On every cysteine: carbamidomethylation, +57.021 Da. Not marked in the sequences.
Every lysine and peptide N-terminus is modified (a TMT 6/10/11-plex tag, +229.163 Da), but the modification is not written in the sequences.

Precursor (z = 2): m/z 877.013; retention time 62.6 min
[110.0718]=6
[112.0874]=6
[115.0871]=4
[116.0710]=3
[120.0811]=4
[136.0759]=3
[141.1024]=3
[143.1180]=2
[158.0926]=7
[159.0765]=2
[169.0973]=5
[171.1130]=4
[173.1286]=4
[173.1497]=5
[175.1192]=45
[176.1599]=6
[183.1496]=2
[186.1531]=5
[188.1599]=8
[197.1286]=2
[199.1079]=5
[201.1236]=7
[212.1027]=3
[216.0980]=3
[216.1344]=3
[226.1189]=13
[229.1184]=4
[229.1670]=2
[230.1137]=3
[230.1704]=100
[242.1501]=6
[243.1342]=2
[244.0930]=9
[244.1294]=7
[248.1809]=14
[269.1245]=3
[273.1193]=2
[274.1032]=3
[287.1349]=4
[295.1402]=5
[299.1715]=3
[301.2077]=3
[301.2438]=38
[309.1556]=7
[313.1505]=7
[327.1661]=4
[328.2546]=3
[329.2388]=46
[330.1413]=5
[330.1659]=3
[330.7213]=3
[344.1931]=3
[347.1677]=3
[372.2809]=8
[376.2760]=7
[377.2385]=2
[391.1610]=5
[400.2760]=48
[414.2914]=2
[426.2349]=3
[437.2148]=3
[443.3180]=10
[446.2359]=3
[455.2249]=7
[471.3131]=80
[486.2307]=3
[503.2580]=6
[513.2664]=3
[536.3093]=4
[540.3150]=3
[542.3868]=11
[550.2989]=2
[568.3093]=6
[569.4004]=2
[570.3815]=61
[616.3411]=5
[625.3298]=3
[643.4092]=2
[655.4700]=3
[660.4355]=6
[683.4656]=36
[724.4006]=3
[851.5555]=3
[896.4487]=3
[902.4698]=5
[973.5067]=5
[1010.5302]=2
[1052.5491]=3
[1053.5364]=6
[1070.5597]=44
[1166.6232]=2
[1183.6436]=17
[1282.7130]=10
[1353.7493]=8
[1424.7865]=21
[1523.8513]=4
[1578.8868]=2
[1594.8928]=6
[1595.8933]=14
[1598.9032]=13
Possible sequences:
1. VAAVLPAGTQLGVGDR: 0.99
Calculated mass: 1752.0097 Da
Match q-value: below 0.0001
Source protein: Inner membrane protein-like (Synpcc7942_1617, Q31MS2)
Organism: Synechococcus elongatus
Neutral mass: 1752.011 Da
Order taken from the database: G8-Q10, G14-D15
Ion assignments: Imm-R-17 at 112.0874, int(PA-28) at 141.1024, int(AV-28) at 143.1180, y1-17 at 158.0926, int(GT) at 159.0765, int(PA) at 169.0973, int(AV) at 171.1130, y1 at 175.1192, int(TQ-18) at 212.1027, int(PAG) at 226.1189, int(TQ) at 230.1137, tag ion at 230.1704, int(QL) at 242.1501, int(GTQ-18) at 269.1245, y2-17 at 273.1193, int(GTQ) at 287.1349, int(QLG) at 299.1715, a1 at 301.2438, int(PAGT) at 327.1661, b1 at 329.2388, y3-17 at 330.1413, y3 at 347.1677, a2 at 372.2809, b2 at 400.2760, a3 at 443.3180, y4 at 446.2359, int(PAGTQ) at 455.2249, b3 at 471.3131, y5-17 at 486.2307, y5 at 503.2580, a4 at 542.3868, int(PAGTQL) at 568.3093, b4 at 570.3815, y6 at 616.3411, a5 at 655.4700, b5 at 683.4656, b7 at 851.5555, y9 at 902.4698, y10 at 973.5067, y11-18 at 1052.5491, y11-17 at 1053.5364, y11 at 1070.5597, y12-17 at 1166.6232, y12 at 1183.6436, y13 at 1282.7130, y14 at 1353.7493, y15 at 1424.7865

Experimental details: The origin of the sample is Synechococcus elongatus PCC 7942 = FACHB-805. The sample: strain: PCC 7942. Proteolytic enzyme: trypsin. Tandem mass spectra were obtained on Q Exactive HF.